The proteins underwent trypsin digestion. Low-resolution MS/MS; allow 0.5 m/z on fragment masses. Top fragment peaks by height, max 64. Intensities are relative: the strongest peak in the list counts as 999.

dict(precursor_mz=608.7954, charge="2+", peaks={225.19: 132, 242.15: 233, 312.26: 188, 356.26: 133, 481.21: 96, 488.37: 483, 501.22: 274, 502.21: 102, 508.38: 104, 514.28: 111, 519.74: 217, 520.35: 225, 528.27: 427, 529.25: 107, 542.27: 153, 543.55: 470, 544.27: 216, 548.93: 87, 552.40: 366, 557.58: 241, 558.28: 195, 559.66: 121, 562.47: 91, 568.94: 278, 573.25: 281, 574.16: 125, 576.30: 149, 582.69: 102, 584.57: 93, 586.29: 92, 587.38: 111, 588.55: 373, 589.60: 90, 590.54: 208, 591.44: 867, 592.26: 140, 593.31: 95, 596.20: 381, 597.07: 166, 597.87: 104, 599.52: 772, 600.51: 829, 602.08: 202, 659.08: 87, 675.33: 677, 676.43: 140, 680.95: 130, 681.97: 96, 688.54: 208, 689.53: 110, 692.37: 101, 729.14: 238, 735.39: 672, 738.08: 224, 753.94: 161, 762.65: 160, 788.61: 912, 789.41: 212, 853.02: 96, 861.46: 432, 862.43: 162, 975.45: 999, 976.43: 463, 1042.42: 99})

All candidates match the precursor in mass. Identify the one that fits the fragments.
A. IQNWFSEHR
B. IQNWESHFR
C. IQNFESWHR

A - IQNWFSEHR.

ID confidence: 0.99
Annotated peaks: 225.19 (b2-17), 242.15 (b2), 312.26 (y2), 356.26 (b3), 488.37 (y7^2), 528.27 (y4), 529.25 (y4 M+1), 542.27 (b4), 552.40 (y8^2), 599.52 (precursor-18^2), 675.33 (y5), 676.43 (y5 M+1), 861.46 (y6), 862.43 (y6 M+1), 975.45 (y7), 976.43 (y7 M+1), 1042.42 (b8)